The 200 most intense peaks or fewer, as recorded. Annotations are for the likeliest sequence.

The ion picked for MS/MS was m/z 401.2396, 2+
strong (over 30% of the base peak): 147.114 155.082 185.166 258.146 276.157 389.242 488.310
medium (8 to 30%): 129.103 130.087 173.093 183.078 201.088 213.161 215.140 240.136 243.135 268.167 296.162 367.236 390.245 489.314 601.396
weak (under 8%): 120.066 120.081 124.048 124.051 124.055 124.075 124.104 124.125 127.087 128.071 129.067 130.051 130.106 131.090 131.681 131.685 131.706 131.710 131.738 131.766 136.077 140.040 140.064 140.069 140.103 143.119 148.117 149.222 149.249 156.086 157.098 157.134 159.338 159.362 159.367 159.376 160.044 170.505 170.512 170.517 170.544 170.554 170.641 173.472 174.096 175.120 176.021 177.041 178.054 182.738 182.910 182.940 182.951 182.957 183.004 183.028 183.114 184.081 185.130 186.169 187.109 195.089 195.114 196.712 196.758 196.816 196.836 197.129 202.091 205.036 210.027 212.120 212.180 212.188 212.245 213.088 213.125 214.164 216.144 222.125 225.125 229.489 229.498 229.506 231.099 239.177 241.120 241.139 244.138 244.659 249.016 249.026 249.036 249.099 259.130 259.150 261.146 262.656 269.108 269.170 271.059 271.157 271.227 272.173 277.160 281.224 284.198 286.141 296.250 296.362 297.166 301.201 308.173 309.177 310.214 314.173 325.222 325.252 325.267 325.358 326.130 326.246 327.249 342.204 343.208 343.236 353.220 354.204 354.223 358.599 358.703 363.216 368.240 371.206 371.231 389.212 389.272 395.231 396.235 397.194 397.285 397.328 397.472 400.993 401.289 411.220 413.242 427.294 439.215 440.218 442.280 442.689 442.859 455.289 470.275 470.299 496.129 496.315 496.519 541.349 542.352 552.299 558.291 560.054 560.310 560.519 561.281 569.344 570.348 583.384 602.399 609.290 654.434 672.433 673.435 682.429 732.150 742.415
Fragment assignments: 147.114 (y1 +K), 276.157 (y2 +E), 389.242 (y3 +L), 488.310 (y4 +V), 244.659 (y4++), 601.396 (y5 +L), 301.201 (y5++), 672.433 (y6 +A), 201.088 (b2 +EA), 314.173 (b3 +L), 413.242 (b4 +V), 129.103 (y1-H2O), 130.087 (y1-NH3), 258.146 (y2-H2O), 259.130 (y2-NH3), 371.231 (y3-H2O), 470.299 (y4-H2O), 583.384 (y5-H2O), 183.078 (b2-H2O), 296.162 (b3-H2O), 395.231 (b4-H2O), 173.093 (a2), 157.134 (int. AL-CO), 185.130 (int. AL), 185.166 (int. LV-CO), 213.161 (int. LV), 215.140 (int. LE-CO), 225.125 (int. LE-H2O), 243.135 (int. LE), 284.198 (int. ALV), 326.246 (int. LVL), 342.204 (int. VLE), 397.285 (int. ALVL), 455.289 (int. LVLE), 130.106 (y1-H2O 13C), 131.090 (y1-NH3 13C), 148.117 (y1 13C), 174.096 (a2 13C), 184.081 (b2-H2O 13C), 186.169 (int. LV-CO 13C), 202.091 (b2 13C), 214.164 (int. LV 13C), 216.144 (int. LE-CO 13C), 244.138 (int. LE 13C), 259.150 (y2-H2O 13C), 277.160 (y2 13C), 297.166 (b3-H2O 13C), 327.249 (int. LVL 13C), 343.208 (int. VLE 13C), 390.245 (y3 13C), 396.235 (b4-H2O 13C), 489.314 (y4 13C), 602.399 (y5 13C), 673.435 (y6 13C)
What it could be:
#1 EALVLEK (99%)
Modified residues: none; Calculated monoisotopic mass: 800.4644 Da; Precursor mass error: +0.3 ppm; Explained intensity: 76%; Observed mass: 800.465 Da

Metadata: Origin (species): Candidatus Kuenenia stuttgartensis. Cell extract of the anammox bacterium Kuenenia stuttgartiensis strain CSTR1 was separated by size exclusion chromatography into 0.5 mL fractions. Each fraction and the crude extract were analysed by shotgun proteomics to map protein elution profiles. Conditions of this sample: run type: fraction series; strain: CSTR1; material: cell extract; extract: size exclusion fraction F17 (0.5 mL); fraction: F17. The digestion used trypsin. Mass spectrometer: Orbitrap Fusion. Fragmentation method: HCD.